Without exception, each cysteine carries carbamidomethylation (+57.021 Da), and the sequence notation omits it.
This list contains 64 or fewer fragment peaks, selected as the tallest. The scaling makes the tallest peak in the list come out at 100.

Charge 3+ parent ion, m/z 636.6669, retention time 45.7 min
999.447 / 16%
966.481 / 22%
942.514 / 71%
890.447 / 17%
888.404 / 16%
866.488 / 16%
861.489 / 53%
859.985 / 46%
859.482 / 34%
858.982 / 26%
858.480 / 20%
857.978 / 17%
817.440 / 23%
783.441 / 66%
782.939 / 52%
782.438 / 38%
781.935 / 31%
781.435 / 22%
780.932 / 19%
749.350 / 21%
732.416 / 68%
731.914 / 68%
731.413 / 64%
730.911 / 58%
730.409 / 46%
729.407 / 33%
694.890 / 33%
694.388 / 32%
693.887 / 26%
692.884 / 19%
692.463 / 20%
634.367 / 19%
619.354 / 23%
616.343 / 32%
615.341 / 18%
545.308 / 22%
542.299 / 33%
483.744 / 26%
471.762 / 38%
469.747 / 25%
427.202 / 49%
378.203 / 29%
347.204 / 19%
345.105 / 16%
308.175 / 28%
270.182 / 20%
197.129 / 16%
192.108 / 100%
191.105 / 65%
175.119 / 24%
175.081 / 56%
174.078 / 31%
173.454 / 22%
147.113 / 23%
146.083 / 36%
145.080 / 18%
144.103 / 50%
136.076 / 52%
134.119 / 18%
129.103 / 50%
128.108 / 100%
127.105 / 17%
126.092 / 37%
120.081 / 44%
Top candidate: KAGWDTHGLPVELEVEK, probability 65%; alternatively KAGWDTHGLPVEIEVEK, probability 25%
Annotation, assuming the first:
129.103: y1-H2O+
147.113: y1+
427.202: b8++
471.762: y8++
483.744: b9++
616.343: y11-H2O++
890.447: y16++
942.514: y8+
966.481: b9+

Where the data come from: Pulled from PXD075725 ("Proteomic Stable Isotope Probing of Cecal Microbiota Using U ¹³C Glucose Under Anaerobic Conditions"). Experimental condition: organism: mouse cecal microbiota; treatment: 100% U-13C glucose labelling; medium: deoxygenated M9 medium with 0.3 g/L sodium thioglycolate; setting: anaerobic incubation. Digestion enzyme: trypsin. The spectra come from Orbitrap Fusion Lumos, and fragmentation was by HCD.